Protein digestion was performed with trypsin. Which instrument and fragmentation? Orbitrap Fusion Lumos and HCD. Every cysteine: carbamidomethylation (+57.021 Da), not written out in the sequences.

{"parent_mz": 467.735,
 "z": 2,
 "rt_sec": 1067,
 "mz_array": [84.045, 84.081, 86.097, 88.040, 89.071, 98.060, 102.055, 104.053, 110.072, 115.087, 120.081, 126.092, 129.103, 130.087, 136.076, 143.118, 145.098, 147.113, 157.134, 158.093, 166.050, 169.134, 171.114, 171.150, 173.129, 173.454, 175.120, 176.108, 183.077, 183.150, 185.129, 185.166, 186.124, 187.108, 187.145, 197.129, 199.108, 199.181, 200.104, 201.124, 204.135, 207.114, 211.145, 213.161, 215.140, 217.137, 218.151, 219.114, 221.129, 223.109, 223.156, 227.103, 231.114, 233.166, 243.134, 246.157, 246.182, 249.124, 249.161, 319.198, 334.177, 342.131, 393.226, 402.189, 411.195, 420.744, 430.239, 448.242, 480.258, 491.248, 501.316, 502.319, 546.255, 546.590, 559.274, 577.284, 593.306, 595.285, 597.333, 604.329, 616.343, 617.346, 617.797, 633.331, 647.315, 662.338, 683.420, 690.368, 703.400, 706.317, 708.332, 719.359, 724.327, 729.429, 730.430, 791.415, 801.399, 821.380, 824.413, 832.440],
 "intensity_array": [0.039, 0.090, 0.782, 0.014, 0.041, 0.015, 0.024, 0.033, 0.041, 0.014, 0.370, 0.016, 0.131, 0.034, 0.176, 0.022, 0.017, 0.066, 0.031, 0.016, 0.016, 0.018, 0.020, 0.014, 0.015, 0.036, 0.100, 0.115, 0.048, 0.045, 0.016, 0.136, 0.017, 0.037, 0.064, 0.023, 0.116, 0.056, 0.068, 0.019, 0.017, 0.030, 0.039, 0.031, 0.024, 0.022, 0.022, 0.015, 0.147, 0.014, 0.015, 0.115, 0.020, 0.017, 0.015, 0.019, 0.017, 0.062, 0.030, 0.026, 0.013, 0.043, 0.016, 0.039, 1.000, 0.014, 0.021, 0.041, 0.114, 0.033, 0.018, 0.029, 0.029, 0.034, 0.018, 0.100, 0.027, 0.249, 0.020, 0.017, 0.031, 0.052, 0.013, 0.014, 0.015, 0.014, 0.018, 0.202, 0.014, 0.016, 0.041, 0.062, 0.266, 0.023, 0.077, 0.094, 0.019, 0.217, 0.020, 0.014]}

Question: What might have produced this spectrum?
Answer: IPEDSFAR 99%

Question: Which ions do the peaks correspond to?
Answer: {"411.20": "y(7)++", "86.10": "imm. L/I", "120.08": "imm. F", "724.33": "y(6)", "595.29": "y(5)", "821.38": "y(7)", "199.11": "PE-CO internal", "227.10": "PE internal", "480.26": "y(4)", "175.12": "y(1)", "183.15": "a(2)", "342.13": "PED internal", "84.05": "imm. E-H2O", "402.19": "y(7)-H2O++", "211.15": "b(2)", "102.06": "imm. E", "246.16": "y(2)", "158.09": "y(1)-NH3", "393.23": "y(3)", "706.32": "y(6)-H2O", "219.11": "FA internal", "88.04": "imm. D"}

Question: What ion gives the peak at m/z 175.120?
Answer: The peak at m/z 175.120 belongs to y(1), i.e. the last residue (R), charge 1+.

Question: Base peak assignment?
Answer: The annotation at m/z 411.195 is y(7)++, which stands for the last 7 residues (PEDSFAR), charge 2+.

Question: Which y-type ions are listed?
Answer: y1, y2, y3, y4, y5, y6 and y7.